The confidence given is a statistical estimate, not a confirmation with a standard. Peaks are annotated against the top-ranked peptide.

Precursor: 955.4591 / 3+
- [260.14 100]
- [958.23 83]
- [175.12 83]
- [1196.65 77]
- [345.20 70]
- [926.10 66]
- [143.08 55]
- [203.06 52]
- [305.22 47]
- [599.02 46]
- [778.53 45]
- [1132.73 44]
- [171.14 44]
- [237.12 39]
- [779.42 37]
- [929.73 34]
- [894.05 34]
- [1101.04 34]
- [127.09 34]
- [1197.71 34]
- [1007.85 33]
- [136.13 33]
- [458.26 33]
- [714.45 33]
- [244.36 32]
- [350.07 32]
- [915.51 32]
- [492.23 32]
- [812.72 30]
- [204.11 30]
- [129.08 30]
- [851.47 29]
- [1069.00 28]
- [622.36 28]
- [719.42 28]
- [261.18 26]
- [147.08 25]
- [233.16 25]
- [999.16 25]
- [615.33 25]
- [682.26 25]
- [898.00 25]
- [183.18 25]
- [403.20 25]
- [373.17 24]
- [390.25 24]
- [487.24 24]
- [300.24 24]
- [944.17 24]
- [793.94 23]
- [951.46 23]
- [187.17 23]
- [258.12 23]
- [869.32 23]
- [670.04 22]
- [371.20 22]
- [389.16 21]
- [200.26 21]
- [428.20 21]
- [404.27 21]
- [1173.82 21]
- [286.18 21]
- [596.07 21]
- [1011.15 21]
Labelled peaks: 147.08 [y1], 305.22 [y3], 404.27 [y4], 622.36 [y6], 778.53 [y8], 915.51 [y9], 458.26 [y9^2+], 1196.65 [y12], 599.02 [y12^2+], 793.94 [y16^2+], 929.73 [y19^2+], 958.23 [y20^2+], 1007.85 [y21^2+], 1101.04 [y23^2+], 869.32 [y26^3+], 203.06 [b2], 260.14 [b3], 373.17 [b4], 851.47 [b8], 129.08 [y1-18], 175.12 [a2], 187.17 [y2-17 or b4^2+], 136.13 [Y immonium], 1197.71 [y12 isotope]
Proposed peptides:
1. AMGIEYDAVGGLTM[Oxidation]GADPLAHGVAM[Oxidation]VTGK, probability 99%
Precursor error: +0.0 ppm | Cleavages seen: 15 of 28 | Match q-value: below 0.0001 | Observed mass: 2863.355 Da

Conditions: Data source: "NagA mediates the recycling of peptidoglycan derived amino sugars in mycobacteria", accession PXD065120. The sample derives from Mycolicibacterium smegmatis. Recorded for this sample: material: whole cells; medium: Middlebrook 7H9; time: mid-exponential phase (OD600 0.8); genotype: wild type. Enzymatic digestion was performed using trypsin. These spectra were measured on Orbitrap Fusion. Fragments were measured at unit resolution, so match them within 0.5 m/z.